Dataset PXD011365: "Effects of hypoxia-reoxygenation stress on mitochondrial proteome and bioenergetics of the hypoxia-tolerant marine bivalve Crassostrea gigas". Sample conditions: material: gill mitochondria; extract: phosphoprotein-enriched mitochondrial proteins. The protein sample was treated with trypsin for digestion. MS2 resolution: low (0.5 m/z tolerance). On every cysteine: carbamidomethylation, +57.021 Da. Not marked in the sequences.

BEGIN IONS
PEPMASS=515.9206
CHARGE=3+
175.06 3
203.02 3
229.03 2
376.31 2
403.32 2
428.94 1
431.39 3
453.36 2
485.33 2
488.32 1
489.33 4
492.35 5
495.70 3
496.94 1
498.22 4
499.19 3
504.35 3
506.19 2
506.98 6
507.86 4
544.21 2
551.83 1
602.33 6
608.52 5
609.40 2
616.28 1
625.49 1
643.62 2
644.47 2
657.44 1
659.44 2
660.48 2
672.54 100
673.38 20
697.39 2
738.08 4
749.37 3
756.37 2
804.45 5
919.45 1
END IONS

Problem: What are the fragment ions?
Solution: 506.19 [y4+], 608.52 [y10++], 672.54 [y12++], 738.08 [y13++], 492.35 [y13+++], 203.02 [b2+], 804.45 [b8-H2O+]

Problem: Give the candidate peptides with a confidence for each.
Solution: AMGALHIQFADSER (confident, 99%)

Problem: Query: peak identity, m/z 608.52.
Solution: The peak at m/z 608.52 is the ion y10++, which here means the last 10 residues (LHIQFADSER), charge 2+.

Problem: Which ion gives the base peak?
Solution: The signal at m/z 672.54 is annotated y12++: the last 12 residues (GALHIQFADSER), charge 2+.

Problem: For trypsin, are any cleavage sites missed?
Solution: It has none.

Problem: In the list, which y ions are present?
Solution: y4, y10, y12 and y13.